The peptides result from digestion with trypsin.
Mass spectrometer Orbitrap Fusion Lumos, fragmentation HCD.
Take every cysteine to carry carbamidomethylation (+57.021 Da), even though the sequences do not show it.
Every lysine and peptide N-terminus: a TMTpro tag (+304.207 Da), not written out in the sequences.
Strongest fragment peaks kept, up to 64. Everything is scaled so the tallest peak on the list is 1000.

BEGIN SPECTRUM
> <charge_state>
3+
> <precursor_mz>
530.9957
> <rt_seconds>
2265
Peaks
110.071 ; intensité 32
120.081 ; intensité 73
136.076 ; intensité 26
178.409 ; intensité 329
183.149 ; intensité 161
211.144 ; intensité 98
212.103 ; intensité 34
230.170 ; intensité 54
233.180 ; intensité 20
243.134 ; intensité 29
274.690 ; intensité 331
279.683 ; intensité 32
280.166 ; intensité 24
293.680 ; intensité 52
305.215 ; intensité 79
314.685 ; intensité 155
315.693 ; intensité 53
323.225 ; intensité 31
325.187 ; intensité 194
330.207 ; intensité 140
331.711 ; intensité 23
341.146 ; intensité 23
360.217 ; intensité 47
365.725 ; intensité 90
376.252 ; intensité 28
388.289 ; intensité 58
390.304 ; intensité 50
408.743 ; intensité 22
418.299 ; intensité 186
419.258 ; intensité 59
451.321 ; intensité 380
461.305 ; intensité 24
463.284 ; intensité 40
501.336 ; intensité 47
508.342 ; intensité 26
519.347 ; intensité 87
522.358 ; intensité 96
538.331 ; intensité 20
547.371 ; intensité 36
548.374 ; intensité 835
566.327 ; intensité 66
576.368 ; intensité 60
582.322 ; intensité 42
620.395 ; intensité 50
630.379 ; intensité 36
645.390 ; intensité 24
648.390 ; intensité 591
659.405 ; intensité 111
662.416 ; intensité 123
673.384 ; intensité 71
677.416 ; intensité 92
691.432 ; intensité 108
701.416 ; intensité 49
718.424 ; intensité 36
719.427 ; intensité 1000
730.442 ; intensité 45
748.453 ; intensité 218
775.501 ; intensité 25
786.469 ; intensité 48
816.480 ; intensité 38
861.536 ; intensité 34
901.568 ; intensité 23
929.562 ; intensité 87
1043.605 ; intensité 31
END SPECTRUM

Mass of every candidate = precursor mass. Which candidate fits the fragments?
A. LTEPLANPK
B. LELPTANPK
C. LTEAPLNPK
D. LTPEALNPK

Answer: C
Per candidate, the matched b and y ions number 10 for A, 8 for B, 13 for C and 11 for D.

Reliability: 0.99
Ions assigned: 183.149 -> internal PL-CO | 211.144 -> internal PL | 212.103 -> internal NP | 274.690 -> y2^2 | 305.215 -> tag ion | 325.187 -> internal PLN | 331.711 -> y3^2 | 390.304 -> a1 | 418.299 -> b1 | 451.321 -> y1 | 501.336 -> b2-H2O | 519.347 -> b2 | 548.374 -> y2 | 620.395 -> a3 | 630.379 -> b3-H2O | 645.390 -> y3-NH3 | 648.390 -> b3 | 662.416 -> y3 | 691.432 -> a4 | 701.416 -> b4-H2O | 719.427 -> b4 | 775.501 -> y4 | 816.480 -> b5 | 901.568 -> a6 | 929.562 -> b6 | 1043.605 -> b7